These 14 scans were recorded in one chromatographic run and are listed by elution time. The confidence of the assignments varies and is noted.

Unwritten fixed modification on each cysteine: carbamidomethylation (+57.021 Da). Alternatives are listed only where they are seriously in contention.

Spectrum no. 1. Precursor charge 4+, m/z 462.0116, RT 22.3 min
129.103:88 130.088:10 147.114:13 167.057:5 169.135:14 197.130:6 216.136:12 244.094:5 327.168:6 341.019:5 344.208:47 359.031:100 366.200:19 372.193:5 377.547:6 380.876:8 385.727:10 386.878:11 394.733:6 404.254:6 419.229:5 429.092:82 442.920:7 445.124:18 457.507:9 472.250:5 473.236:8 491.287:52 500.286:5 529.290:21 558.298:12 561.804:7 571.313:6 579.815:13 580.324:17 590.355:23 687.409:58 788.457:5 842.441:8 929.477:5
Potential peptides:
  SKENVKGGEKTPVSGSLK (confidence 99%)
Fragment annotation: 147.114 -> y1, 404.254 -> y4, 491.287 -> y5, 590.355 -> y6, 687.409 -> y7, 344.208 -> y7^2, 788.457 -> y8, 394.733 -> y8^2, 580.324 -> y12^2, 216.136 -> b2, 558.298 -> b5, 929.477 -> b9, 529.290 -> b10^2, 579.815 -> b11^2, 386.878 -> b11^3, 419.229 -> b12^3, 129.103 -> y1-H2O, 130.088 -> y1-NH3, 385.727 -> y8-H2O^2, 327.168 -> b3-H2O, 457.507 -> parent-H2O^4, 169.135 -> PV-CO internal, 197.130 -> PV internal, 244.094 -> EN internal, 372.193 -> KEN internal

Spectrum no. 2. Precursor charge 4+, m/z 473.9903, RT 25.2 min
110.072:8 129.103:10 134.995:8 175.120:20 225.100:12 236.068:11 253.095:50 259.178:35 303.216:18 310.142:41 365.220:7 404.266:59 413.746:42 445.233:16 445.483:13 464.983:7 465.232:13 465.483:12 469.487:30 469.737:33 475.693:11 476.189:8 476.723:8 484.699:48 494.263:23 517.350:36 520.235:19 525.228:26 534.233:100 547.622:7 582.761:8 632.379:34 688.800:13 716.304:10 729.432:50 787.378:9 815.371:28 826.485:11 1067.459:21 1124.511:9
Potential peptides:
  DHSNNDREVPPDLTKR (confidence 99%)
Fragment annotation: 175.120 -> y1, 303.216 -> y2, 404.266 -> y3, 517.350 -> y4, 259.178 -> y4^2, 632.379 -> y5, 729.432 -> y6, 365.220 -> y6^2, 826.485 -> y7, 413.746 -> y7^2, 547.622 -> y14^3, 445.233 -> y15^4, 253.095 -> b2, 484.699 -> b8^2, 1067.459 -> b9, 534.233 -> b9^2, 582.761 -> b10^2, 688.800 -> b12^2, 475.693 -> b8-H2O^2, 476.189 -> b8-NH3^2, 525.228 -> b9-H2O^2, 225.100 -> a2, 469.487 -> parent-H2O^4, 469.737 -> parent-NH3^4, 310.142 -> PPD internal, 110.072 -> imm(H), 445.483 -> y15^4 13C

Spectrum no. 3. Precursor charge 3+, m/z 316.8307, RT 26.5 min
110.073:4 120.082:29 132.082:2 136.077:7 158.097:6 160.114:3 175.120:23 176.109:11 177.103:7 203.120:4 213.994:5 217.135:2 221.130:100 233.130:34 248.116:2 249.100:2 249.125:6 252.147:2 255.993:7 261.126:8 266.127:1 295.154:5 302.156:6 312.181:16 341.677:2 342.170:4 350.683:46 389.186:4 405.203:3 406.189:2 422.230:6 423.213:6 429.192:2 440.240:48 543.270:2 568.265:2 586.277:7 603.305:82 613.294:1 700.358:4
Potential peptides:
  TFPYQHR (confidence 99%)
Fragment annotation: 175.120 -> y1, 312.181 -> y2, 440.240 -> y3, 603.305 -> y4, 302.156 -> y4^2, 700.358 -> y5, 350.683 -> y5^2, 249.125 -> b2, 295.154 -> y2-NH3, 422.230 -> y3-H2O, 423.213 -> y3-NH3, 586.277 -> y4-NH3, 342.170 -> y5-NH3^2, 221.130 -> a2, 233.130 -> PY-CO internal, 261.126 -> PY internal, 266.127 -> QH internal, 389.186 -> PYQ internal, 429.192 -> YQH internal, 110.073 -> imm(H), 120.082 -> imm(F), 136.077 -> imm(Y)

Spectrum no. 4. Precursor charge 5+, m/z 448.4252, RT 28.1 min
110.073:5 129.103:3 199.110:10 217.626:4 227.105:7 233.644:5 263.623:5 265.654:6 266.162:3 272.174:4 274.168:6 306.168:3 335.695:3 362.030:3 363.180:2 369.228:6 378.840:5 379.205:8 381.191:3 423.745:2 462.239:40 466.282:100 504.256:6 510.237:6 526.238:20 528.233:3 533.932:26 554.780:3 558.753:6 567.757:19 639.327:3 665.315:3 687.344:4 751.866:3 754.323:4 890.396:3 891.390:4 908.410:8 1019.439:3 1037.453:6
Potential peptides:
  KSYM(ox)IPENEFHHKDPPPR (confidence 90%)
Fragment annotation: 272.174 -> y2, 369.228 -> y3, 466.282 -> y4, 233.644 -> y4^2, 687.344 -> y11^2, 751.866 -> y12^2, 533.932 -> y13^3, 379.205 -> b3, 526.238 -> b4, 263.623 -> b4^2, 639.327 -> b5, 199.110 -> b2-NH3, 462.239 -> b4-CH4SO, 227.105 -> PE internal, 266.162 -> HK internal, 381.191 -> HKD internal, 754.323 -> PENEFH internal, 110.073 -> imm(H)

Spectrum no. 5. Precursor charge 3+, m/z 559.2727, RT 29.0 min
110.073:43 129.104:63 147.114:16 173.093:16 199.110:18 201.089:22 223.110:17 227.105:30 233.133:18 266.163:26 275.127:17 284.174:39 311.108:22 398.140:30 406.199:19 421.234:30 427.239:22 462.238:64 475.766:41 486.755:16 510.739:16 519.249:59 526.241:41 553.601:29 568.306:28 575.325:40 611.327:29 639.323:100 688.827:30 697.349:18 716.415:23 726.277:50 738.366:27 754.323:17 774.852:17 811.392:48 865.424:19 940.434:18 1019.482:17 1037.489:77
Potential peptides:
  KSYM(ox)IPENEFHHK (confidence 99%)
Fragment annotation: 147.114 -> y1, 284.174 -> y2, 421.234 -> y3, 568.306 -> y4, 697.349 -> y5, 811.392 -> y6, 406.199 -> y6^2, 940.434 -> y7, 1037.489 -> y8, 519.249 -> y8^2, 526.241 -> b4, 639.323 -> b5, 865.424 -> b7, 129.104 -> y1-H2O, 266.163 -> y2-H2O, 1019.482 -> y8-H2O, 510.739 -> y8-NH3^2, 199.110 -> b2-NH3, 462.238 -> b4-CH4SO, 575.325 -> b5-CH4SO, 611.327 -> a5, 553.601 -> parent-NH3^3, 227.105 -> PE internal, 275.127 -> HH internal, 311.108 -> YM(ox) internal, 398.140 -> SYM(ox) internal, 754.323 -> PENEFH internal, 110.073 -> imm(H)

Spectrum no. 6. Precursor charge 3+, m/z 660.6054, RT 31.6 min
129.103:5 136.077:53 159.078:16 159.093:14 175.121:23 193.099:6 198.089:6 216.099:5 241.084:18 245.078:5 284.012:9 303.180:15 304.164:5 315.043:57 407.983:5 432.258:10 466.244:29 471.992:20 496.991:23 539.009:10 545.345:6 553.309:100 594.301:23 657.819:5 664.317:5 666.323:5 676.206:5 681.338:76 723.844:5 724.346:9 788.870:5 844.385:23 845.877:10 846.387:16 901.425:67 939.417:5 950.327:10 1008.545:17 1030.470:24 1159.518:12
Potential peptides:
  WCN(deam)SGSQEEGYSQYQR (confidence 90%)
  WCNSGSQ(deam)EEGYSQYQR (confidence 10%)
Too few site-determining ions to place the modification firmly.
Fragment annotation for the first candidate: 175.121 -> y1, 303.180 -> y2, 466.244 -> y3, 594.301 -> y4, 681.338 -> y5, 901.425 -> y7, 1030.470 -> y8, 1159.518 -> y9, 950.327 -> b8, 664.317 -> y5-NH3, 676.206 -> b6-NH3, 198.089 -> SQ-H2O internal, 216.099 -> SQ internal, 136.077 -> imm(Y), 159.093 -> imm(W)

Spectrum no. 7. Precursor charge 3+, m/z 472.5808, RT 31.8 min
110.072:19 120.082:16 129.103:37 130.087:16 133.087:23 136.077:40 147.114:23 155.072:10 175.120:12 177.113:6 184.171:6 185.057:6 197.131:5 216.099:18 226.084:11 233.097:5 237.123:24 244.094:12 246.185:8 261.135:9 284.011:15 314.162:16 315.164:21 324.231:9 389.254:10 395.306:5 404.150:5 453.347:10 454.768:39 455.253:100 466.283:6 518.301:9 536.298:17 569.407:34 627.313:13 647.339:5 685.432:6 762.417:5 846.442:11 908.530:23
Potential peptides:
  NETYN(deam)SHPLLVK (confidence 99%)
Fragment annotation: 147.114 -> y1, 246.185 -> y2, 569.407 -> y5, 908.530 -> y8, 454.768 -> y8^2, 536.298 -> y9^2, 244.094 -> b2, 129.103 -> y1-H2O, 130.087 -> y1-NH3, 226.084 -> b2-H2O, 216.099 -> a2, 324.231 -> PLL internal, 110.072 -> imm(H), 136.077 -> imm(Y)

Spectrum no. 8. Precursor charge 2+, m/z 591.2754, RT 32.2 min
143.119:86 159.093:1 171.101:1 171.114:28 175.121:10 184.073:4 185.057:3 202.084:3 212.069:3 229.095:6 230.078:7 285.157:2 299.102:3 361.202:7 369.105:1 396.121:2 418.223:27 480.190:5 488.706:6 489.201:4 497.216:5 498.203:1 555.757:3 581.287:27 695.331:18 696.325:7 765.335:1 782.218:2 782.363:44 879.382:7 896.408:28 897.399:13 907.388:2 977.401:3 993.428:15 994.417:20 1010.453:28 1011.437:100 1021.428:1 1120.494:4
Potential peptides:
  AVNN(deam)SNYGWR (confidence 80%)
  AVN(deam)NSNYGWR (confidence 20%)
Too few site-determining ions to place the modification firmly.
Fragment annotation for the first candidate: 175.121 -> y1, 361.202 -> y2, 418.223 -> y3, 581.287 -> y4, 695.331 -> y5, 782.363 -> y6, 897.399 -> y7, 1011.437 -> y8, 555.757 -> y9^2, 171.114 -> b2, 285.157 -> b3, 765.335 -> y6-NH3, 879.382 -> y7-H2O, 993.428 -> y8-H2O, 994.417 -> y8-NH3, 497.216 -> y8-H2O^2, 143.119 -> a2, 184.073 -> SN-H2O internal, 202.084 -> SN internal, 230.078 -> NN(deam) internal, 159.093 -> imm(W)

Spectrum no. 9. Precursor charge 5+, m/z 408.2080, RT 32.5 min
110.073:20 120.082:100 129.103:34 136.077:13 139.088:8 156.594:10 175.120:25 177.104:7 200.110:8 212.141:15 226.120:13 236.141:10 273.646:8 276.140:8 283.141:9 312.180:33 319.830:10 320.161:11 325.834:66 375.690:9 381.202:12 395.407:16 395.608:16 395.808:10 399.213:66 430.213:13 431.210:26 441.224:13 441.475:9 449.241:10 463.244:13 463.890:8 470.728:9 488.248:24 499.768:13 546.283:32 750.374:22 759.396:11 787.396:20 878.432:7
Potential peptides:
  M(ox)KPFKYNHPQGFFSHR (confidence 98%)
Fragment annotation: 175.120 -> y1, 312.180 -> y2, 156.594 -> y2^2, 399.213 -> y3, 200.110 -> y3^2, 546.283 -> y4, 273.646 -> y4^2, 750.374 -> y6, 375.690 -> y6^2, 878.432 -> y7, 488.248 -> y8^2, 325.834 -> y8^3, 463.890 -> y11^3, 276.140 -> b2, 381.202 -> y3-H2O, 431.210 -> y7-NH3^2, 212.141 -> b2-CH4SO, 395.407 -> parent-CH4SO^5, 226.120 -> PQ internal, 283.141 -> PQG internal, 430.213 -> PQGF internal, 787.396 -> PFKYNH internal, 110.073 -> imm(H), 120.082 -> imm(F), 136.077 -> imm(Y), 395.608 -> parent-CH4SO^5 13C, 395.808 -> parent-CH4SO^5 13C2

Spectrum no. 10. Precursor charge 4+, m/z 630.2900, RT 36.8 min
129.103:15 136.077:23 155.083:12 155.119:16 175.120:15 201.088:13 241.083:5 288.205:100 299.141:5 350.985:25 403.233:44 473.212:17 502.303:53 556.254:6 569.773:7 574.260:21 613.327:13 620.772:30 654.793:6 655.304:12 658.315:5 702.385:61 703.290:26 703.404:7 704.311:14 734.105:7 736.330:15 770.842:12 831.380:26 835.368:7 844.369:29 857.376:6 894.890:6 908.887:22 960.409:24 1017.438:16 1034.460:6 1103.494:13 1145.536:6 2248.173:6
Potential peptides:
  NRSDTEQEGKYYSEEAEVDLR (confidence 90%)
Fragment annotation: 175.120 -> y1, 288.205 -> y2, 403.233 -> y3, 502.303 -> y4, 702.385 -> y6, 136.077 -> b2^2, 473.212 -> b4, 574.260 -> b5, 831.380 -> b7, 960.409 -> b8, 1017.438 -> b9, 1145.536 -> b10, 654.793 -> b11^2, 736.330 -> b12^2, 844.369 -> b14^2, 908.887 -> b15^2, 613.327 -> y5-H2O, 556.254 -> b5-H2O, 770.842 -> b13-H2O^2, 835.368 -> b14-H2O^2, 201.088 -> EA internal

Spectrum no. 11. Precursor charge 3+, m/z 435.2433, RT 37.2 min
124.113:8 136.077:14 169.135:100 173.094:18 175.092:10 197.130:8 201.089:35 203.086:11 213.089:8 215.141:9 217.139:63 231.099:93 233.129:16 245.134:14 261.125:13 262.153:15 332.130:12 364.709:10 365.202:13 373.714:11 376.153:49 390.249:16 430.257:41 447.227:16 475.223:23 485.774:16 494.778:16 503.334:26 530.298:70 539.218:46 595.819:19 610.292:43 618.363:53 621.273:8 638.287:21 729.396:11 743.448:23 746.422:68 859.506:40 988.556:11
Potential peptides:
  LMAEIQDLKSR (confidence 99%)
Fragment annotation: 262.153 -> y2, 390.249 -> y3, 503.334 -> y4, 618.363 -> y5, 746.422 -> y6, 373.714 -> y6^2, 859.506 -> y7, 430.257 -> y7^2, 988.556 -> y8, 494.778 -> y8^2, 530.298 -> y9^2, 595.819 -> y10^2, 245.134 -> b2, 729.396 -> y6-NH3, 364.709 -> y6-H2O^2, 365.202 -> y6-NH3^2, 485.774 -> y8-H2O^2, 217.139 -> a2, 173.094 -> AE-CO internal, 175.092 -> MA-CO internal, 201.089 -> AE internal, 203.086 -> MA internal, 332.130 -> MAE internal

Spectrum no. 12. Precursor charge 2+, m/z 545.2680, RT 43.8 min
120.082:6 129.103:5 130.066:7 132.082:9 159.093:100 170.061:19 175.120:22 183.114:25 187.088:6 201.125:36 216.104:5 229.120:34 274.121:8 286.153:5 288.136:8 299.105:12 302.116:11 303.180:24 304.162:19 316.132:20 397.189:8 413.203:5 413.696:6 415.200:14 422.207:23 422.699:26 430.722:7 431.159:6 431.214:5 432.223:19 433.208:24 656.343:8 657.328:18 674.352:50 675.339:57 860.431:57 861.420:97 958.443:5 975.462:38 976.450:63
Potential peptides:
  LDWELEQ(deam)R (confidence 55%)
  LDWELEQR selected as M+1 (confidence 40%)
Either deamidation, or the instrument picked a heavier isotope.
Fragment annotation for the first candidate: 175.120 -> y1, 304.162 -> y2, 433.208 -> y3, 675.339 -> y5, 861.420 -> y6, 431.214 -> y6^2, 976.450 -> y7, 229.120 -> b2, 415.200 -> b3, 657.328 -> b5, 286.153 -> y2-H2O, 422.207 -> y6-H2O^2, 422.699 -> y6-NH3^2, 958.443 -> y7-H2O, 397.189 -> b3-H2O, 201.125 -> a2, 274.121 -> DW-CO internal, 288.136 -> WE-CO internal, 302.116 -> DW internal, 316.132 -> WE internal, 431.159 -> DWE internal, 159.093 -> imm(W)

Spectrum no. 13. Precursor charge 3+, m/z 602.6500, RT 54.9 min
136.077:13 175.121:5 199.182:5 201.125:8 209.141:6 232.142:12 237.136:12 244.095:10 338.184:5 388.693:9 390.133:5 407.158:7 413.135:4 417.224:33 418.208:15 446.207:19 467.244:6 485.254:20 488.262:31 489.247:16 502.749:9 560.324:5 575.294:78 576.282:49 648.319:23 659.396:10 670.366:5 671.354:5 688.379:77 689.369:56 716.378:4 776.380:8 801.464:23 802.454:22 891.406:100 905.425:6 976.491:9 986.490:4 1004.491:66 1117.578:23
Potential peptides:
  HVTFYQDLILSAGQ(deam)GR (confidence 65%)
  HVTFYQDLILSAGQGR selected as M+1 (confidence 35%)
Fragment annotation for the first candidate: 175.121 -> y1, 232.142 -> y2, 418.208 -> y4, 489.247 -> y5, 576.282 -> y6, 689.369 -> y7, 802.454 -> y8, 237.136 -> b2, 338.184 -> b3, 485.254 -> b4, 648.319 -> b5, 776.380 -> b6, 388.693 -> b6^2, 891.406 -> b7, 446.207 -> b7^2, 1004.491 -> b8, 502.749 -> b8^2, 1117.578 -> b9, 671.354 -> y7-H2O, 467.244 -> b4-H2O, 986.490 -> b8-H2O, 209.141 -> a2, 976.491 -> a8, 201.125 -> VT internal, 244.095 -> QD internal, 407.158 -> YQD internal, 136.077 -> imm(Y)

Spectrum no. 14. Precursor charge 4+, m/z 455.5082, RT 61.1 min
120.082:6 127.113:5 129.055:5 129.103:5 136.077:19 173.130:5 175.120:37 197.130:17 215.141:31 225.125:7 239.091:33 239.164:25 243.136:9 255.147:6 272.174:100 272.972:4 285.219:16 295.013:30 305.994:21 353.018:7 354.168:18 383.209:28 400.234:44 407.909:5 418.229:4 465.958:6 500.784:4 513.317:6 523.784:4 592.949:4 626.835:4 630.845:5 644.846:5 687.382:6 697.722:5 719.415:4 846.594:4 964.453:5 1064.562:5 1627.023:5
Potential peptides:
  EIEVKKEYLSSLQPR (confidence 90%)
Fragment annotation: 175.120 -> y1, 272.174 -> y2, 400.234 -> y3, 513.317 -> y4, 687.382 -> y6, 243.136 -> b2, 255.147 -> y2-NH3, 383.209 -> y3-NH3, 225.125 -> b2-H2O, 354.168 -> b3-H2O, 644.846 -> b11-H2O^2, 215.141 -> a2, 136.077 -> imm(Y)

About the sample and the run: The sample was taken from Homo sapiens. Digestion protease: trypsin. Fragmentation used: HCD.